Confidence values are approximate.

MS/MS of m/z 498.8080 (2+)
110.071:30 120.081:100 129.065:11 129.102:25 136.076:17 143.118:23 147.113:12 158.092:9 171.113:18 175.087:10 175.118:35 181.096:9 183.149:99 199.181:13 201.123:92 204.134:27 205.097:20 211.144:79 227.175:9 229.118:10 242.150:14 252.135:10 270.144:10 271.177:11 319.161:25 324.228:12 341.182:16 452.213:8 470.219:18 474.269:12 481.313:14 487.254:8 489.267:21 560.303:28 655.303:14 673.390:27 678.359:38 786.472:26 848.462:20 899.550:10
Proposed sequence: PLILAGLDGK
Reliability: very high, 99%
Calculated monoisotopic mass: 995.6015 Da
Share of listed intensity explained: 41%
Bonds covered: 8 of 9
Protein: NADH-quinone oxidoreductase subunit F (nuoF, Q1LPV8)
Location: 11-20
Residues whose order the peaks leave open: G6-L7
Explained peaks: 129.10 [y1-H2O], 147.11 [y1], 183.15 [a2], 204.13 [y2], 211.14 [b2], 242.15 [internal LAG], 319.16 [y3], 324.23 [b3], 489.27 [y5], 560.30 [y6], 673.39 [y7], 786.47 [y8], 899.55 [y9]

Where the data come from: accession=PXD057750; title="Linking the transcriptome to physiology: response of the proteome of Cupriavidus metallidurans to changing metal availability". Sample from Cupriavidus metallidurans CH34. Conditions of this sample: medium: Tris-buffered mineral salt medium with sodium gluconate. For digestion, trypsin was used. These are HCD spectra acquired on Orbitrap Exploris 480.